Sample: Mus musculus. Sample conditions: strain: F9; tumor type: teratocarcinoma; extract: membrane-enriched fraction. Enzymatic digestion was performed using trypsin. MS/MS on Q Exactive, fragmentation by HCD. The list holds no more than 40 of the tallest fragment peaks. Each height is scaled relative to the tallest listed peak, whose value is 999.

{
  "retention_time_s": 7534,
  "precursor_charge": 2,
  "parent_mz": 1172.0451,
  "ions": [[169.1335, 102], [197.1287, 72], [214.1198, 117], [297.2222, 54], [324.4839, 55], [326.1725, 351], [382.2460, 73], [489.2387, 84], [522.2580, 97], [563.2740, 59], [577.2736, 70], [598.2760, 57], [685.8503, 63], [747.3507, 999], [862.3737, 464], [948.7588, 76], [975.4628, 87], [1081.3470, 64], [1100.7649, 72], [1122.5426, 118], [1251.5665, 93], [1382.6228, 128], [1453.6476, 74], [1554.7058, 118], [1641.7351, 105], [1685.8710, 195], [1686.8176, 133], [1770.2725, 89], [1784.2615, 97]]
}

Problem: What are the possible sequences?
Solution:
1) VNPVEYSTAMEFLDPSGPMMK (99%)

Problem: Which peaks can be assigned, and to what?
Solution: int PV-CO = 169.1335 | int PV = 197.1287 | b2 = 214.1198 | int PVE = 326.1725 | int PVEY = 489.2387 | b5-NH3 = 522.2580 | y5 = 563.2740 | y7 = 747.3507 | y8 = 862.3737 | y9 = 975.4628 | y10 = 1122.5426 | y11 = 1251.5665 | y12 = 1382.6228 | y13 = 1453.6476 | y14 = 1554.7058 | y15 = 1641.7351